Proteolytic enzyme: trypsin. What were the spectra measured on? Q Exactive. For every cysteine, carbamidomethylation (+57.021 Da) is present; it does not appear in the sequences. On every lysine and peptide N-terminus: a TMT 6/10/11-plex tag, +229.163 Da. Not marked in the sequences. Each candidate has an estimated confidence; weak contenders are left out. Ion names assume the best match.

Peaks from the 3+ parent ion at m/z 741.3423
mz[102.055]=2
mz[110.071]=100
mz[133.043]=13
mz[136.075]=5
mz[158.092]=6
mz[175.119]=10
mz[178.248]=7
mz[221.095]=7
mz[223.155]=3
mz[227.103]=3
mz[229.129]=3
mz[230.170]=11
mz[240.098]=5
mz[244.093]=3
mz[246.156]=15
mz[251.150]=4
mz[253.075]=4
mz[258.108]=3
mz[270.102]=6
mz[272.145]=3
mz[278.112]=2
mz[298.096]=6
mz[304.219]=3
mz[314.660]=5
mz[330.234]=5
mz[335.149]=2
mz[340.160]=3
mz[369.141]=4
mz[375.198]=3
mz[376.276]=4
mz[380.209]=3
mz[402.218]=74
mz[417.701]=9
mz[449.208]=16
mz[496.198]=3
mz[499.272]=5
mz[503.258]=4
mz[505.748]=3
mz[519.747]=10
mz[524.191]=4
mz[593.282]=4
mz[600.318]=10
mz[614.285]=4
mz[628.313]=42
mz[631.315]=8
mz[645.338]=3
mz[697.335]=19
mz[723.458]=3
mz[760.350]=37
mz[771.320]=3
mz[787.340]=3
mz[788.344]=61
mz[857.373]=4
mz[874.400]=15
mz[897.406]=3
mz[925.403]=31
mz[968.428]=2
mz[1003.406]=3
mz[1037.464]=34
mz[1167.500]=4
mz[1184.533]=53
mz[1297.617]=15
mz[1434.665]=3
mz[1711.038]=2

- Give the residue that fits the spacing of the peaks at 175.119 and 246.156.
  The residue matching the gap of 71.037 is alanine (A), residue mass 71.037.

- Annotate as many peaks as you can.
  y1: 175.119
y2: 246.156
y3: 375.198
y4: 503.258
y5: 631.315
y7: 874.400
y8: 1037.464
y9: 1184.533
y10: 1297.617
y11: 1434.665
b2: 402.218
b3: 499.272
b4: 628.313
b5: 788.344
b6: 925.403
b7++: 519.747
b8++: 593.282
y1-NH3: 158.092
y2-NH3: 229.129
y5-NH3: 614.285
y7-NH3: 857.373
y9-NH3: 1167.500
a4: 600.318
a5: 760.350
a6: 897.406
int(HL-CO): 223.155
int(PE): 227.103
int(EQ-H2O): 240.098
int(NE): 244.093
int(HL): 251.150
int(EQ): 258.108
int(CH-CO): 270.102
int(YN): 278.112
int(CH): 298.096
int(PECH): 524.191
Imm-E: 102.055
Imm-H: 110.071
Imm-C(cam): 133.043
Imm-Y: 136.075
whole tag: 230.170

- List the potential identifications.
  GDPECHLFYNEQQEAR [99%]